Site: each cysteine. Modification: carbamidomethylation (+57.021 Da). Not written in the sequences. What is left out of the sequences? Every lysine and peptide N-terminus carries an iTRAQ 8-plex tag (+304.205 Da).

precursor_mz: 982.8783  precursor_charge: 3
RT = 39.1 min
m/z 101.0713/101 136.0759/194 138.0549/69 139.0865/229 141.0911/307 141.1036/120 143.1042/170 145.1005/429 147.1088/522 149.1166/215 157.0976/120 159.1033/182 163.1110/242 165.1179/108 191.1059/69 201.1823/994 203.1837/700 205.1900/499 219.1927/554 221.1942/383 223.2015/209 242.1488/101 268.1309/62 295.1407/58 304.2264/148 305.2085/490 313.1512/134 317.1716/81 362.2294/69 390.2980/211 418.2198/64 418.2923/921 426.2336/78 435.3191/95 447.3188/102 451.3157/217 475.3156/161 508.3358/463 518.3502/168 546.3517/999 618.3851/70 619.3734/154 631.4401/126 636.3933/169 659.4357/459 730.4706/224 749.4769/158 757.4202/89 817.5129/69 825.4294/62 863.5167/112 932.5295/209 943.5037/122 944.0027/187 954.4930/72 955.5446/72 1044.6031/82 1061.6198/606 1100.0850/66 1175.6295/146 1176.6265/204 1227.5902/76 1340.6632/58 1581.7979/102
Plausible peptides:
* LQIASDENYKDPTNLQGK (99%)
Modified residues: only the fixed ones
Precursor mass error: -3.2 ppm
Bonds covered: 11 of 17
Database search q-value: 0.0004
Residues the ladder does not order: S5-D6, E7-D11, P12-T13
Peak annotations: 101.0713: Imm-Q | 136.0759: Imm-Y | 295.1407: internal PTN-H2O | 305.2085: cleaved tag | 313.1512: internal PTN | 390.2980: a1 | 418.2923: b1 | 426.2336: internal PTNL | 451.3157: y1 | 508.3358: y2 | 546.3517: b2 | 618.3851: y3-H2O | 619.3734: y3-NH3 | 631.4401: a3 | 636.3933: y3 | 659.4357: b3 | 730.4706: b4 | 749.4769: y4 | 863.5167: y5 | 932.5295: b6 | 943.5037: b11++ | 944.0027: b11++ 13C | 1061.6198: y7

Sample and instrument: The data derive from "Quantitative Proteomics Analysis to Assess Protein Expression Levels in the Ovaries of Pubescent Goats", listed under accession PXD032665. The sample under study is from Capra hircus. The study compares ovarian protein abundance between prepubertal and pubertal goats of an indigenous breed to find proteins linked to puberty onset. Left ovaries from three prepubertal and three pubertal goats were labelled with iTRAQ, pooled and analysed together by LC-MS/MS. The sample: strain: Anhui white goat; material: ovary; itraq mix: prepubertal and pubertal ovaries. The peptides come from proteins digested with trypsin. Data were collected on Q Exactive HF.